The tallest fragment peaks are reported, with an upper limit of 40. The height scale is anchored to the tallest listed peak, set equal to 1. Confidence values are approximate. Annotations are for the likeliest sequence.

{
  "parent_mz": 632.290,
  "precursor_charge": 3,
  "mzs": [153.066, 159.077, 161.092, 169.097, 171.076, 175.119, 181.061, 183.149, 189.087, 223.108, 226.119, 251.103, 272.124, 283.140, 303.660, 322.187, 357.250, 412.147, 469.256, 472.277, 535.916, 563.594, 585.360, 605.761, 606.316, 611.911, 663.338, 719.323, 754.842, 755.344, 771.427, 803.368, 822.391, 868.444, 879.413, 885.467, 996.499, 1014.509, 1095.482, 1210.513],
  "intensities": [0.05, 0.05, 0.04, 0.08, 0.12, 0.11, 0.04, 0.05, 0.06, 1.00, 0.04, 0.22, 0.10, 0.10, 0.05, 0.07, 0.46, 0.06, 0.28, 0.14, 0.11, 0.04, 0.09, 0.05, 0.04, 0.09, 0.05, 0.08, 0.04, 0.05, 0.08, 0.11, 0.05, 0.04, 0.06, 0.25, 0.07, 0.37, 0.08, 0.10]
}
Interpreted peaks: {"175.119": "y1 +R", "322.187": "y2 +F", "469.256": "y3 +F", "663.338": "y4 +H(cam)", "879.413": "y6 +SE", "1095.482": "y8 +SE", "1210.513": "y9 +D", "605.761": "y9²⁺", "719.323": "y11²⁺ +NL", "754.842": "y12²⁺ +A", "803.368": "y13²⁺ +P", "535.916": "y13³⁺", "189.087": "b2 +ST", "171.076": "b2-H2O", "272.124": "b3-H2O", "161.092": "a2", "283.140": "int. PAN", "755.344": "y12²⁺+i"}
Putative IDs:
* STTPANLDSESEH(cam)FFR, 25%
* STTPANLDSESE(cam)HFFR, 25%
* STTPANLDSE(cam)SEHFFR, 25%
These differ only in where the modification sits.

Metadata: Source species: Homo sapiens. Recorded for this sample: material: purified recombinant MRN complex with ATM and DNA; strain: Expi293F (expression host); treatment: BS3 crosslinking with 80 bp dsDNA, ATP and ATM; extract: in-gel trypsin digest. For digestion, trypsin was used. Measured on Orbitrap Exploris 480. Note that fragments of known charge are reported as if singly charged.